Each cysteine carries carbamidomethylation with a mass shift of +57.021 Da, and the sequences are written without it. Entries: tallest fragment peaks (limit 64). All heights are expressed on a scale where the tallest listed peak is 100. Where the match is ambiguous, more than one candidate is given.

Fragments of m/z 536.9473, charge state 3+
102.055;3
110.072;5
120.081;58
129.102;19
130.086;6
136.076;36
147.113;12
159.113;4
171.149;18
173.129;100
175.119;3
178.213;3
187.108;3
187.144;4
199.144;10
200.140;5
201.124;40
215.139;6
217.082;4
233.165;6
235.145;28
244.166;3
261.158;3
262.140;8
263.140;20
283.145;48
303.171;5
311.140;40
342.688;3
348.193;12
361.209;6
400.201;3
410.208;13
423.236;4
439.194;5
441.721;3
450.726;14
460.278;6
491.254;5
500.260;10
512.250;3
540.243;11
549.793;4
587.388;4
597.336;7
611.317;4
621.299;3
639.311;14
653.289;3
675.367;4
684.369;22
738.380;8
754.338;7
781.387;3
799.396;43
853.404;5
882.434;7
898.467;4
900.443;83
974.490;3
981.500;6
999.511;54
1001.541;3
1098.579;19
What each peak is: 173.129 a2, 900.443 y8, 120.081 F immonium, 999.511 y9, 283.145 int FY-CO, 799.396 y7, 201.124 b2, 311.140 int FY, 136.076 Y immonium, 235.145 int YV-CO, 684.369 y6, 263.140 int YV, 1098.579 y10, 129.102 y1-H2O, 171.149 int VV-CO, 450.726 y8^2, 410.208 int FYV, 147.113 y1, 348.193 b3, 500.260 y9^2, 199.144 int VV, 262.140 y2, 597.336 y5, 882.434 y8-H2O, 361.209 y3, 981.500 y9-H2O, 130.086 y1-NH3, 460.278 y4, 233.165 int LF-CO, 491.254 y9-H2O^2, 439.194 int N(deam)SHV, 110.072 H immonium, 423.236 int SHVV, 217.082 int TN(deam), 549.793 y10^2, 342.688 y6^2, 400.201 y7^2, 441.721 y8-H2O^2, 261.158 int LF, 781.387 y7-H2O
Best candidate: SLFYVVTN(deam)SHVVDK
Match probability: 0.99
Mods: deamidation on N8; Calculated monoisotopic mass: 1607.8195 Da; Error: +0.3 ppm; Order not shown by the fragments: S1-L2

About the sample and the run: Derived from Borreliella burgdorferi. The sample: run type: fraction series; strain: B31-5A4; extract: total proteome, high pH reversed-phase fractionation; fraction: fraction 3.